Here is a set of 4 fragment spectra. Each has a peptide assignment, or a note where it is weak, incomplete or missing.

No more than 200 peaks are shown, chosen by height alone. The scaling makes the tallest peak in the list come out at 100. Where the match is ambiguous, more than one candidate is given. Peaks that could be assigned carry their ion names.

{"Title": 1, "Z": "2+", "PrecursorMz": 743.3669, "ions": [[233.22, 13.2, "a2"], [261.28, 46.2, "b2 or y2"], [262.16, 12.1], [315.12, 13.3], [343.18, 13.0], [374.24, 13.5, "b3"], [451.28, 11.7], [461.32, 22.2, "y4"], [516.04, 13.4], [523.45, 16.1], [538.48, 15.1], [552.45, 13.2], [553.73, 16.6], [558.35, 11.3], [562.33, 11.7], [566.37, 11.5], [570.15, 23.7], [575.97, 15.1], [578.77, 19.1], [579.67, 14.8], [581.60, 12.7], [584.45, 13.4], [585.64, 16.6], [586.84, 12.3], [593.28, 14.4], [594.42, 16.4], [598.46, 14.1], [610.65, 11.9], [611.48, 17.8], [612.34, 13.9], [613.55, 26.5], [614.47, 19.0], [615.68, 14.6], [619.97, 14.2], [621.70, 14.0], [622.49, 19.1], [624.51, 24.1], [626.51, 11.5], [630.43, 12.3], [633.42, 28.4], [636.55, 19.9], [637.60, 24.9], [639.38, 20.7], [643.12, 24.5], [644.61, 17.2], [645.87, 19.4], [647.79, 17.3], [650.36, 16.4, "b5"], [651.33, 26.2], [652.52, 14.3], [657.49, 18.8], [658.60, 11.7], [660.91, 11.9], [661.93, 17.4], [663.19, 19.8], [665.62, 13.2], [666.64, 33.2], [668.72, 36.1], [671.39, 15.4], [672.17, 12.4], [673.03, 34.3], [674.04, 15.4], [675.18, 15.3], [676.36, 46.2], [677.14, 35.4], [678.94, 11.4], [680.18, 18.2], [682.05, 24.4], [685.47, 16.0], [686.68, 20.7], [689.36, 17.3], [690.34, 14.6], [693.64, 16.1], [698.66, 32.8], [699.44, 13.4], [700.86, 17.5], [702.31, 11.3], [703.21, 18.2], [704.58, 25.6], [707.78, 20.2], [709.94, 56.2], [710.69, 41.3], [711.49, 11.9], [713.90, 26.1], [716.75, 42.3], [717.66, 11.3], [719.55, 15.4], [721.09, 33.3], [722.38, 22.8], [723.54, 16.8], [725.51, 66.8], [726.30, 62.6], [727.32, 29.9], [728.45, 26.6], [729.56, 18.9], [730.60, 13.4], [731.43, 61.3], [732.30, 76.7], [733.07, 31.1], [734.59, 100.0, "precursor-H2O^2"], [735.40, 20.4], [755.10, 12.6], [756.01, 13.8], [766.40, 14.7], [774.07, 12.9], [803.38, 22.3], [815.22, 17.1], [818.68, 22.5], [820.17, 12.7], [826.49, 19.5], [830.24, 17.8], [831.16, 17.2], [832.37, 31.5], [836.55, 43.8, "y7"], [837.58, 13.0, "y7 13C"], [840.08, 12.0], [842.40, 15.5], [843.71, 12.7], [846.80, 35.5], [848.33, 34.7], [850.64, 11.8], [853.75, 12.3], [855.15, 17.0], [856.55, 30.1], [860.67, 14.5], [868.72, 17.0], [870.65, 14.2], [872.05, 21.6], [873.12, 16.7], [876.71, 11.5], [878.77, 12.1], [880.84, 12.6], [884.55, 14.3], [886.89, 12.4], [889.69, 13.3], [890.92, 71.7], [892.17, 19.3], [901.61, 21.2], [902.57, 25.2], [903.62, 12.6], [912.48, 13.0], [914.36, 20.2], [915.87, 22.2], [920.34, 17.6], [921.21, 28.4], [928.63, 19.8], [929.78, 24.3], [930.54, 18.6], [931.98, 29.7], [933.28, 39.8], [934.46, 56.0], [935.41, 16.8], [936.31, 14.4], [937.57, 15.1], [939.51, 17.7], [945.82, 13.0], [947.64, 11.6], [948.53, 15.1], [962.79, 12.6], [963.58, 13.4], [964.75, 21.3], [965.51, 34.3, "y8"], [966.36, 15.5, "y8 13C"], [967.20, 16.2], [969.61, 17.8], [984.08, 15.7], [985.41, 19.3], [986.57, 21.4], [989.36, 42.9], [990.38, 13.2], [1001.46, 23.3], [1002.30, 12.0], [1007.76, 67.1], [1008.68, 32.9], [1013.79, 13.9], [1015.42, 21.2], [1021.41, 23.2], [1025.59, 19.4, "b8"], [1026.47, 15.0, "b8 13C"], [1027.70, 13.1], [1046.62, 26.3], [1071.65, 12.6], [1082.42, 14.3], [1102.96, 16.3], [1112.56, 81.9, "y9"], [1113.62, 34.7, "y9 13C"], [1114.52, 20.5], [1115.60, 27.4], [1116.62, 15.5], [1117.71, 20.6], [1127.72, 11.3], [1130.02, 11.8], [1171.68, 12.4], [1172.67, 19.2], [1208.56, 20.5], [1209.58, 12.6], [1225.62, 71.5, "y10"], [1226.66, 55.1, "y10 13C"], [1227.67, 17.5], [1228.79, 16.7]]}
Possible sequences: {"IFLFEDEMTVNK": "favoured, 80%"}

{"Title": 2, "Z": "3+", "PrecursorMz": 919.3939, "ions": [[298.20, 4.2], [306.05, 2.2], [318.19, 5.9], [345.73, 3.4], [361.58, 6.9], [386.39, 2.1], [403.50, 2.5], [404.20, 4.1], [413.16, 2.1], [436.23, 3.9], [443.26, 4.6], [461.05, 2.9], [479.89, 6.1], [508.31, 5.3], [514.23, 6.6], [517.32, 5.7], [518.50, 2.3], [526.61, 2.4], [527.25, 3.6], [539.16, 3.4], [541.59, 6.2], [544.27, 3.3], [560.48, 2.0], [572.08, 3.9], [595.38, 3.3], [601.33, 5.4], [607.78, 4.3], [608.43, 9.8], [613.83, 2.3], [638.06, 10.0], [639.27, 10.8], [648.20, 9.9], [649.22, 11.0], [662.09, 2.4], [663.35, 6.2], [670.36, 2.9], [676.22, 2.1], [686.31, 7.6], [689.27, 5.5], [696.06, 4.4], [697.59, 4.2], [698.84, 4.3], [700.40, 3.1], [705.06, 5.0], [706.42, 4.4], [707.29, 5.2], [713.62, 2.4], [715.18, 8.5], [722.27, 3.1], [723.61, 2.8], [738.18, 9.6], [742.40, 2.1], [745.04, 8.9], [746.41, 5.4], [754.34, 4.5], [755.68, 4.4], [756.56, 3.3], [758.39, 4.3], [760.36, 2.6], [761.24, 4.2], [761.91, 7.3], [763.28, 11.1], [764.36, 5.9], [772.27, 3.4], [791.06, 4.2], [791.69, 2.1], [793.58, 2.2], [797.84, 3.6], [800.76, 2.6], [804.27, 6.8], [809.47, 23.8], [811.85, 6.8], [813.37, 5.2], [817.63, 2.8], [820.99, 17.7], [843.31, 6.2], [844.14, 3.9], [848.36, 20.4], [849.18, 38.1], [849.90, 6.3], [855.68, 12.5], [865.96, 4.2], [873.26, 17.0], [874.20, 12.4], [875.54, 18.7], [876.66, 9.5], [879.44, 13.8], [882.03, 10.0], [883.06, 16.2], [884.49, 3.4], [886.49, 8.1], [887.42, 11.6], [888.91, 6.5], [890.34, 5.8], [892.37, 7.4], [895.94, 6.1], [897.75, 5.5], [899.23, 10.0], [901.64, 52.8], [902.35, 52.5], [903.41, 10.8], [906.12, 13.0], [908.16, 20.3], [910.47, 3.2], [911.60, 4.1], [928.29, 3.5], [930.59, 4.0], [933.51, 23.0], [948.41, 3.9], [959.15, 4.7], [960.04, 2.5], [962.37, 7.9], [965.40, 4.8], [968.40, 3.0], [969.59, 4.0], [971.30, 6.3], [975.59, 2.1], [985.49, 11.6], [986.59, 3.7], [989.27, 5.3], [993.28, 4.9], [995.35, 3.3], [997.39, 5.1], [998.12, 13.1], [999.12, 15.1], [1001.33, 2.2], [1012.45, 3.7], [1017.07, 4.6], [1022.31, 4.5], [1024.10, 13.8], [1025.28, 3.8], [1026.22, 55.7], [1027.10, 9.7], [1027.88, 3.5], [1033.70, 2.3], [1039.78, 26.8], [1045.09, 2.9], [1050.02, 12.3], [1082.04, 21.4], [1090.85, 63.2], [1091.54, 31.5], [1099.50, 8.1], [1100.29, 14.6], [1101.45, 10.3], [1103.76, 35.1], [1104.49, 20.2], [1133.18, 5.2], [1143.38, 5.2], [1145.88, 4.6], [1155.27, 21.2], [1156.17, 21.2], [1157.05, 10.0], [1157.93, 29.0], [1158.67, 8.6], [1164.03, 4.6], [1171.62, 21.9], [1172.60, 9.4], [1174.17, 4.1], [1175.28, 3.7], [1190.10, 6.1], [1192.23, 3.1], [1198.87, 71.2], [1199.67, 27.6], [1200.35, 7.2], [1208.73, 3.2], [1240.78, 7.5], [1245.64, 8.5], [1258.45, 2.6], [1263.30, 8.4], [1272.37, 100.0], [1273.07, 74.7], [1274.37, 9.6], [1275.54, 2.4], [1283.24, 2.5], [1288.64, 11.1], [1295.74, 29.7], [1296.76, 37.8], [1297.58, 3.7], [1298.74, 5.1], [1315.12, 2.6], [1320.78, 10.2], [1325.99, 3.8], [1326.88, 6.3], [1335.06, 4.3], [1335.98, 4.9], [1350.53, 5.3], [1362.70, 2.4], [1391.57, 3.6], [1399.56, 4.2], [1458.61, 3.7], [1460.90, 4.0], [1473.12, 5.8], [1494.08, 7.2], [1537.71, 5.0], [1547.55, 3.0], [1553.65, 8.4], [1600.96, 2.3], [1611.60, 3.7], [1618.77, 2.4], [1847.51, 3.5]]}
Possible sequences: no reliable match

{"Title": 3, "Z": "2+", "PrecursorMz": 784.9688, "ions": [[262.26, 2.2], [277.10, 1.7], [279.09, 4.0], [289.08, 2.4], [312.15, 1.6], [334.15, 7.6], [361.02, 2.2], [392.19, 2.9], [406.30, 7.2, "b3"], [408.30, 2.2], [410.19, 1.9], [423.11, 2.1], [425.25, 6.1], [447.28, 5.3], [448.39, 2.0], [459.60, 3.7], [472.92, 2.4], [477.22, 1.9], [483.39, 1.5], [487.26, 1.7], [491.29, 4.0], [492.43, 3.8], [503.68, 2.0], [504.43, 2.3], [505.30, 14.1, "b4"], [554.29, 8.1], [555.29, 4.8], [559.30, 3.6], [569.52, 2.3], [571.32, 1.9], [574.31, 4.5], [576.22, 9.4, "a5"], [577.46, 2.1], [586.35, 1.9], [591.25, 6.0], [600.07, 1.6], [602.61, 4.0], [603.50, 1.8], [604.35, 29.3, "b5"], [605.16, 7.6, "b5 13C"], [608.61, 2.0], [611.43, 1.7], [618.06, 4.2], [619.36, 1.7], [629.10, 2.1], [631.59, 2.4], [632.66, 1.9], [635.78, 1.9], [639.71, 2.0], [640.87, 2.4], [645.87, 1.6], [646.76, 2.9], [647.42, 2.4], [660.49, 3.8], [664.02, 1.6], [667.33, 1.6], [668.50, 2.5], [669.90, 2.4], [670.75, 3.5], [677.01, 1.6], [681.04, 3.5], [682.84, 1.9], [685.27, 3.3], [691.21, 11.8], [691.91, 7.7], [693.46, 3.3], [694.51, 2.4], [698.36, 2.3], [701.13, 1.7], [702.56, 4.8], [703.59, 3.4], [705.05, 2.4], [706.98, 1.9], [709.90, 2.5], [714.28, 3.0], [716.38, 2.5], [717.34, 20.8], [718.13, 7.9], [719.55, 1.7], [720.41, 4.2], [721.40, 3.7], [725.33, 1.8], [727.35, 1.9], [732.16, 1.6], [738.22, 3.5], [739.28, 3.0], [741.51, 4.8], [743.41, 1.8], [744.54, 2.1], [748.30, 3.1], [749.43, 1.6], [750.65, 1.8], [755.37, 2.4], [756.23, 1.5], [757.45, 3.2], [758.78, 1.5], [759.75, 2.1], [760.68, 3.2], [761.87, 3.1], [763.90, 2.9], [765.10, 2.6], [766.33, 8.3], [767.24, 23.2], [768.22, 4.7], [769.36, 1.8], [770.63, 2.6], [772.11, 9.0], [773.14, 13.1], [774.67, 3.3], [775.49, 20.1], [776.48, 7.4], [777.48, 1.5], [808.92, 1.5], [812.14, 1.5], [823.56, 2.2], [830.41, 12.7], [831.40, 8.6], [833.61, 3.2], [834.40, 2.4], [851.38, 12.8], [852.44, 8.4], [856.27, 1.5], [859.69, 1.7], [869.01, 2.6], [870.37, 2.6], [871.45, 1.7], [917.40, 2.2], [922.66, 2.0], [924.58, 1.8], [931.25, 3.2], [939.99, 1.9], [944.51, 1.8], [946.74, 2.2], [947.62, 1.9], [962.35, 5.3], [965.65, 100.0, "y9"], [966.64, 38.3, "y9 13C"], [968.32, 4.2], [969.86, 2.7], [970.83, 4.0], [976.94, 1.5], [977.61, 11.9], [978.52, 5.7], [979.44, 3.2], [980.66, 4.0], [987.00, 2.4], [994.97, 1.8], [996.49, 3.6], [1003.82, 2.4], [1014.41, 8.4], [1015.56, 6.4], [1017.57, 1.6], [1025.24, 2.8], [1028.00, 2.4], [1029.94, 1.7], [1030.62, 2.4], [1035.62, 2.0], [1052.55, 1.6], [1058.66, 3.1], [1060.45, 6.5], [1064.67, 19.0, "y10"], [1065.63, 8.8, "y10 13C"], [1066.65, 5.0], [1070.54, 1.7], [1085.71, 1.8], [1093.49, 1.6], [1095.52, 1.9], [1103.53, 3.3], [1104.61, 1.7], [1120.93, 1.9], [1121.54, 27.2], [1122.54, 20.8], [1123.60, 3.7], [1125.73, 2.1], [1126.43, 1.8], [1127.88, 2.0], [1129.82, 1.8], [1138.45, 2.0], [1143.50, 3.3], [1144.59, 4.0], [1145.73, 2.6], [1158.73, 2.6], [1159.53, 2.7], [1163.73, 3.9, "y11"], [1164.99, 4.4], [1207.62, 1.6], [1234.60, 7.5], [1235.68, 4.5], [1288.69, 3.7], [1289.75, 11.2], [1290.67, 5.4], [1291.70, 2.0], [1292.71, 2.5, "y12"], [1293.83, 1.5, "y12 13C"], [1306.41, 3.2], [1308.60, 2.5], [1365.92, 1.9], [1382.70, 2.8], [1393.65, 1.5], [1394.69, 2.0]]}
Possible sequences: {"LYEVVPPILLDLGK": "uncertain, 45%"}

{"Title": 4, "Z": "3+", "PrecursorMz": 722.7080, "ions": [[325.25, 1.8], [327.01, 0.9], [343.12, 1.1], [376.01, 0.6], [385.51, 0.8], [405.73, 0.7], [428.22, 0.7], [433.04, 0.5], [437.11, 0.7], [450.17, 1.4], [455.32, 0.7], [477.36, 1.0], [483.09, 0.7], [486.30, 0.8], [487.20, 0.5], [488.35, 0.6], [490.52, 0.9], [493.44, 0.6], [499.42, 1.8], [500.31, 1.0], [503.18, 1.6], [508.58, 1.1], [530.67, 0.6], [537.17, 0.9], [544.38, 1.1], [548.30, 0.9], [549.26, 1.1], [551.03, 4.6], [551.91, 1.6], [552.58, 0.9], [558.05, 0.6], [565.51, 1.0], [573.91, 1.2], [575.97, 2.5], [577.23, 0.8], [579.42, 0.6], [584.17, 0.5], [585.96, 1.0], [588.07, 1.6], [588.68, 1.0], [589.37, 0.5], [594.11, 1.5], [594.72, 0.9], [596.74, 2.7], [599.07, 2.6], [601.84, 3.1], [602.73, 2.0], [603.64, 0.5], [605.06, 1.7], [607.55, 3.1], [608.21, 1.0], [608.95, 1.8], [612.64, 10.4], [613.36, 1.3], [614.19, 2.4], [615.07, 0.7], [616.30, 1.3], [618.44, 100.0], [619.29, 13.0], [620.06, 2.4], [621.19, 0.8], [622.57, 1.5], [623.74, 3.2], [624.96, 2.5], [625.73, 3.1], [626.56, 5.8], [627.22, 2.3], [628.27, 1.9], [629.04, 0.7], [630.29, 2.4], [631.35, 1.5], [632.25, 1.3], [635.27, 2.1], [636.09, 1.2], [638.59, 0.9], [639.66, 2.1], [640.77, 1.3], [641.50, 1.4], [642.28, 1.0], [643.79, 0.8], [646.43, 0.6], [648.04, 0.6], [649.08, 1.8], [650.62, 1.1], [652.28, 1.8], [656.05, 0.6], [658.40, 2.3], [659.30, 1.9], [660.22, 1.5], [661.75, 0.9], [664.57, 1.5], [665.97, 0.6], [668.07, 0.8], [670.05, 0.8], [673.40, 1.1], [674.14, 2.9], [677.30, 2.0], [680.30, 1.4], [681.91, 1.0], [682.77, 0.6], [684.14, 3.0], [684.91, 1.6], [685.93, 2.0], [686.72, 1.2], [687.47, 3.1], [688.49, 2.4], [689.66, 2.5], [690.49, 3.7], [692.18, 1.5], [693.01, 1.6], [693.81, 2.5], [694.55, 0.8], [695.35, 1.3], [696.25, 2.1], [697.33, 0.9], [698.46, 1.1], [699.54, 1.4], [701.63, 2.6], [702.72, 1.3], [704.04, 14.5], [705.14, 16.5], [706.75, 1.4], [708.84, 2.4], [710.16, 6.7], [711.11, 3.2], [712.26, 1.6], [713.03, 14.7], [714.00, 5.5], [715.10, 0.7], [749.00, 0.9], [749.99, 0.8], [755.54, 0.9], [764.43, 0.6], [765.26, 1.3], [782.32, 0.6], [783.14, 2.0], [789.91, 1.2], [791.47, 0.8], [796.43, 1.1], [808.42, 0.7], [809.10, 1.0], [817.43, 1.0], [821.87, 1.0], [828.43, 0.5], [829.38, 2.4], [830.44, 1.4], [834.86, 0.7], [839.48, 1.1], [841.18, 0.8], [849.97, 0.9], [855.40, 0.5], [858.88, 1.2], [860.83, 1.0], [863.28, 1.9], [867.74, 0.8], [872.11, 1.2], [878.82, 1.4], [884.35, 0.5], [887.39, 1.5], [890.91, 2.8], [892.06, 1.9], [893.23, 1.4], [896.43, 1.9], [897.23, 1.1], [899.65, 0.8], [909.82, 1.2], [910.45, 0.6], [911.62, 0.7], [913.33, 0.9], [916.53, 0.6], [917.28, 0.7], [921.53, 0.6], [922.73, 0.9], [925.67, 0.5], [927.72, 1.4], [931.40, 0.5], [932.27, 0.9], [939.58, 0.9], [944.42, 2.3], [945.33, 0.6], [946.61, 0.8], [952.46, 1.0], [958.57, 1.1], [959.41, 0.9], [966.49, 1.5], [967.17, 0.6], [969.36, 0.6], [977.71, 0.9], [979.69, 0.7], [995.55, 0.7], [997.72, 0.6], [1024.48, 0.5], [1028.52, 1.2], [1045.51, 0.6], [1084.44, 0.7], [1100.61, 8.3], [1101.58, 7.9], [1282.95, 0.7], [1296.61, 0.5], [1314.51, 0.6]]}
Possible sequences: unassigned

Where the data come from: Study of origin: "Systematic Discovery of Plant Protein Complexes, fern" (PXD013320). Sample source (organism): Ceratopteris richardii. The peptides come from proteins digested with trypsin. The instrument used was Orbitrap Fusion. Expect fragment mass errors of up to 0.5 m/z.